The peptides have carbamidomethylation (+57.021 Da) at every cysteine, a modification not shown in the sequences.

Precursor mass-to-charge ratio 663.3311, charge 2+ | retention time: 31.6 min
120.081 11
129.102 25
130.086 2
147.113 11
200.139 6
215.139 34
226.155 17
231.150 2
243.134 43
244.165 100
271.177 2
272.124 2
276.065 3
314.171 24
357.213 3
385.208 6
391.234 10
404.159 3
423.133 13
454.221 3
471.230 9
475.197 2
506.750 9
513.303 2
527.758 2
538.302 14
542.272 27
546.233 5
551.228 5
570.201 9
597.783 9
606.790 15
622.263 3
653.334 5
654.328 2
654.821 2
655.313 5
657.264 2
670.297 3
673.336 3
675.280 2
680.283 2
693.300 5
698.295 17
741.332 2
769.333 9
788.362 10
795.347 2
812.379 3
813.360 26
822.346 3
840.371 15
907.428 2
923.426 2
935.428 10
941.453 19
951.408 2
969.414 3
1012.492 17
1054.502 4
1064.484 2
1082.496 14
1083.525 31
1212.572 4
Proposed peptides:
1) LEAAKCDFFPK (very strong)
Modifications: only the fixed ones
Calculated mass: 1324.6486 Da
Intensity explained: 86%
Peak labels: 120.081 [immonium F], 129.102 [y1-18], 130.086 [y1-17], 147.113 [y1], 200.139 [int. AK], 215.139 [a2], 226.155 [y2-18], 243.134 [b2], 244.165 [y2], 271.177 [int. AAK], 272.124 [int. EAA], 276.065 [int. CD], 314.171 [b3], 357.213 [a4], 385.208 [b4], 391.234 [y3], 404.159 [int. KCD], 423.133 [int. CDF], 471.230 [y7^2+], 475.197 [int. AKCD], 506.750 [y8^2+], 513.303 [b5], 538.302 [y4], 542.272 [y9^2+], 551.228 [int. KCDF], 570.201 [int. CDFF], 597.783 [y10-18^2+], 606.790 [y10^2+], 653.334 [y5], 654.328 [prec-18^2+], 654.821 [prec-17^2+], 673.336 [b6], 788.362 [b7], 795.347 [y6-18], 813.360 [y6], 907.428 [a8], 935.428 [b8], 941.453 [y7], 1012.492 [y8], 1054.502 [a9], 1064.484 [b9-18], 1082.496 [b9], 1083.525 [y9], 1212.572 [y10]

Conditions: The fragments were produced by HCD. Origin: chemical peptide synthesis.